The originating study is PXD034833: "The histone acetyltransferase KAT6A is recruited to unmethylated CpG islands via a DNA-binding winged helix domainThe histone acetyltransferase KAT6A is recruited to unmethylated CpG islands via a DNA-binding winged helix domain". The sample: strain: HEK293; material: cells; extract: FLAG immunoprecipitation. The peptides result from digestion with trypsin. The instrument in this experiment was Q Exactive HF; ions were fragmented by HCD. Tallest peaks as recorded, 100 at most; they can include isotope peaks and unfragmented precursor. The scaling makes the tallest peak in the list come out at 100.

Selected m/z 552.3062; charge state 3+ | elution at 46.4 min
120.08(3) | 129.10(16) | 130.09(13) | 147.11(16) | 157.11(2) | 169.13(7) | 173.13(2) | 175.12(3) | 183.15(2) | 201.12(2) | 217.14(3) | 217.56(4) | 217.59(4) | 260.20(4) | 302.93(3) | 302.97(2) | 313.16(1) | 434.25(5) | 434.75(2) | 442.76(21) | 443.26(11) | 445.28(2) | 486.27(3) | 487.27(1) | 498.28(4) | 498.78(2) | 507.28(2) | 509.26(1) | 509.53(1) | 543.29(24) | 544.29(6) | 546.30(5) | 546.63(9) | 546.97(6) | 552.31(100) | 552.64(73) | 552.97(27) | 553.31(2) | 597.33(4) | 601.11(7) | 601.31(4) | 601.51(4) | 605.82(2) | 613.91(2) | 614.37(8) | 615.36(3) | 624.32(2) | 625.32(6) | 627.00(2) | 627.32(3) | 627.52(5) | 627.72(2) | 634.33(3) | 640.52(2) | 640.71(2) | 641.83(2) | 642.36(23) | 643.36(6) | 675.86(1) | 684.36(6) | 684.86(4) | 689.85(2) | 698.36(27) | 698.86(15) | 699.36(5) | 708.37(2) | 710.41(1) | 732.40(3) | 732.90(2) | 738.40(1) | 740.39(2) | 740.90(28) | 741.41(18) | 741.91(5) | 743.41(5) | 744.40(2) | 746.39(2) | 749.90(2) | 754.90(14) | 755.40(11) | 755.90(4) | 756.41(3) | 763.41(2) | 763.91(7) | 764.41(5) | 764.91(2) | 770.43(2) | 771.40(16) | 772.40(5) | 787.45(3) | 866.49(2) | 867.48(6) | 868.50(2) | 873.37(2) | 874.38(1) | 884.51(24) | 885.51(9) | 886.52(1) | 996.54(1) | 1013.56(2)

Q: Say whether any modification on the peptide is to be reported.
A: No.

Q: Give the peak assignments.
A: y1-H2O 129.10; y1-NH3 130.09; y1 147.11; internal LS-CO 173.13; internal LS 201.12; y2 260.20; y7-NH3++ 434.25; y7-NH3++ isotope 434.75; y7++ 442.76; y7++ isotope 443.26; y4 445.28; b4 486.27; y8-H2O++ 498.28; y8-H2O++ isotope 498.78; y8++ 507.28; b5 543.29; b5 isotope 544.29; p-H2O+++ 546.30; p-NH3+++ 546.63; p-NH3+++ isotope 546.97; p+++ 552.31; p+++ isotope 552.64; p+++ 2nd isotope 552.97; p+++ 3rd isotope 553.31; b10++ 605.82; a6 614.37; internal PWRGQ 625.32; b11++ 634.33; b6 642.36; b6 isotope 643.36; y12-H2O++ 684.36; y12-H2O++ isotope 684.86; b12++ 698.36; b12++ isotope 698.86; b12++ 2nd isotope 699.36; internal PWRGQL 738.40; y13-H2O++ 740.90; y13-H2O++ isotope 741.41; y13-H2O++ 2nd isotope 741.91; a7 743.41; a7 isotope 744.40; b13-NH3++ 746.39; y13++ 749.90; b13++ 754.90; b13++ isotope 755.40; b13++ 2nd isotope 755.90; b13++ 3rd isotope 756.41; y6-NH3 770.43; b7 771.40; b7 isotope 772.40; y6 787.45; y7-NH3 867.48; y7 884.51; y7 isotope 885.51; y7 2nd isotope 886.52; y8-NH3 996.54; y8 1013.56

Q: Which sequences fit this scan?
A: RLSEGVEPWRGQLK
Posterior probability: 99%

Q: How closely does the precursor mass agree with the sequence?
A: Calc. m/z 552.3056, error +1.0 ppm.

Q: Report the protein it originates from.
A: Histone acetyltransferase KAT6A (KAT6A, Q92794), residues 939 to 952.

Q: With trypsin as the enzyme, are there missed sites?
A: 2, after R1 and R10.